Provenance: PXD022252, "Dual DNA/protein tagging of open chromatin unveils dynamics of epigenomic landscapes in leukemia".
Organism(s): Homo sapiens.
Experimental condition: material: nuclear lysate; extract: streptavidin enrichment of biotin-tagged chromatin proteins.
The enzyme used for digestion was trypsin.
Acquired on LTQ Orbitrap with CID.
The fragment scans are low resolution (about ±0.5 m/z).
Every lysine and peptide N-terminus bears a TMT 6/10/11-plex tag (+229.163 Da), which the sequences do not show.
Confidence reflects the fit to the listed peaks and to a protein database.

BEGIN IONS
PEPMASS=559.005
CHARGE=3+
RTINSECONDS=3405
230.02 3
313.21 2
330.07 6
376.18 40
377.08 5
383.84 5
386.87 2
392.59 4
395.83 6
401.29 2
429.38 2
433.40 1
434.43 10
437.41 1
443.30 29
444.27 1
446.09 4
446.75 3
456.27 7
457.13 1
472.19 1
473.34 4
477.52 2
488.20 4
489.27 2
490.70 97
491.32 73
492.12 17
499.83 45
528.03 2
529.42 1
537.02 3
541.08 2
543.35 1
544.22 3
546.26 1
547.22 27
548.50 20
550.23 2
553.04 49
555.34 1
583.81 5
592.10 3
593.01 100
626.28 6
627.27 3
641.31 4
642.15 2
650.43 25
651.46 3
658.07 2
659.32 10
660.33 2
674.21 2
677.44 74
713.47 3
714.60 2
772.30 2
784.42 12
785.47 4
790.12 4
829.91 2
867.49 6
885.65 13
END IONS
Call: LIVASATLDADK
Match confidence: 99%
Modified residues: only the fixed ones
Monoisotopic mass: 1673.9969 Da
Intensity explained: 84%
Protein match: Probable ATP-dependent RNA helicase DHX35 (DHX35, Q9H5Z1)
Position in protein: 204-215
Measured neutral mass: 1673.993 Da
Peaks accounted for: y1 (376.18) | y1 isotope (377.08) | b7-H2O++ (434.43) | b7++ (443.30) | y6++ (446.09) | b2 (456.27) | b2 isotope (457.13) | b8-H2O++ (490.70) | y2 (491.32) | y2 isotope (492.12) | b8++ (499.83) | y3-H2O (544.22) | b9-H2O++ (548.50) | precursor-H2O+++ (553.04) | b10++ (593.01) | b4 (626.28) | b4 isotope (627.27) | b11++ (650.43) | y4-H2O (659.32) | y4-H2O isotope (660.33) | y4 (677.44) | b5 (713.47) | b6 (784.42) | b6 isotope (785.47) | b7-H2O (867.49) | b7 (885.65)